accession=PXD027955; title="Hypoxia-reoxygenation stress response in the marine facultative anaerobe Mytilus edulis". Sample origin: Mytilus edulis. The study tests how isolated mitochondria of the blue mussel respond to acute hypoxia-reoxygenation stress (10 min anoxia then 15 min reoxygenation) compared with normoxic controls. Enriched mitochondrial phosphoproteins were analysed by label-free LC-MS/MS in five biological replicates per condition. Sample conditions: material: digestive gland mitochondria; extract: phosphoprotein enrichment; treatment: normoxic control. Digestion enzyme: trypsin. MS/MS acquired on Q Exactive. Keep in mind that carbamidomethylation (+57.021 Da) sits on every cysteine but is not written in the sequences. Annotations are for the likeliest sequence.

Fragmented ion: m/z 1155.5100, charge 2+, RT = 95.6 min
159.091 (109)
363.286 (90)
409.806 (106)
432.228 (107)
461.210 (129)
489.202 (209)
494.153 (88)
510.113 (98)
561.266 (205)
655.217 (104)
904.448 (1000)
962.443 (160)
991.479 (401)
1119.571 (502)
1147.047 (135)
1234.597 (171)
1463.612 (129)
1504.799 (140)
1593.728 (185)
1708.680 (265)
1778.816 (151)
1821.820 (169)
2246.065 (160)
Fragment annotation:
432.228 → y3 +QER
561.266 → y4 +E
904.448 → y7 +PFV
991.479 → y8 +S
1119.571 → y9 +K
1234.597 → y10 +D
1593.728 → y13 +EDD
1821.820 → y15 +LD
489.202 → b5
461.210 → a5
159.091 → imm W
Candidates:
#1 SSAGWLDEDDDKSPFVEQER (90%)
PTMs: none
Molecular formula: C98H144N26O39
Calculated mass: 2309.0084 Da